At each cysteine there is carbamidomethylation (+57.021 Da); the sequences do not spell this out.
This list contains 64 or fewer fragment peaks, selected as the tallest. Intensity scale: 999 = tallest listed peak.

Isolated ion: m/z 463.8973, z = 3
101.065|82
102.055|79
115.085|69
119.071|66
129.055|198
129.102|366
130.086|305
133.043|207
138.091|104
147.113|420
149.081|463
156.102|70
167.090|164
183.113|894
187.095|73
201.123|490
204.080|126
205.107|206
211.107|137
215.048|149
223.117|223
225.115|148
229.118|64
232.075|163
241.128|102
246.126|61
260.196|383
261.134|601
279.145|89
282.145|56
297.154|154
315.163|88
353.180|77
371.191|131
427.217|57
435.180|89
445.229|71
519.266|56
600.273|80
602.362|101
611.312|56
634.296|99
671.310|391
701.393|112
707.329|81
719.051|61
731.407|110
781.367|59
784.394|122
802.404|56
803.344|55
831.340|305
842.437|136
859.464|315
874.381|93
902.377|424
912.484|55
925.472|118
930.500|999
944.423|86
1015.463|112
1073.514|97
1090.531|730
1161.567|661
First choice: EVACAQERGEIK
Match confidence: 99%
Alternatives: none close
Modified residues: only the fixed ones | Precursor error: -1.3 ppm | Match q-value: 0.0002 | From protein: Helicase ATP-binding domain-containing protein (LOC112282469, A0A2K1KLE9) | Measured neutral mass: 1388.670 Da
Fragment matches: 102.055 -> a_1, 129.102 -> y_1-H2O, 130.086 -> y_1-NH3, 133.043 -> imm C(cam), 147.113 -> y_1, 201.123 -> a_2, 204.080 -> int AC-CO, 211.107 -> b_2-H2O, 229.118 -> b_2, 232.075 -> int AC, 260.196 -> y_2, 282.145 -> b_3-H2O, 602.362 -> y_5, 731.407 -> y_6, 842.437 -> y_7-NH3, 859.464 -> y_7, 912.484 -> y_8-H2O, 930.500 -> y_8, 944.423 -> b_8, 1073.514 -> y_9-NH3, 1090.531 -> y_9, 1161.567 -> y_10

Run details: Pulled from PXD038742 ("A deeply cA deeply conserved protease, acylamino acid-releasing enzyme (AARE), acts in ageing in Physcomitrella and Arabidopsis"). The sample: organism: Physcomitrella patens. The protease used was trypsin. What were the spectra measured on? Q Exactive.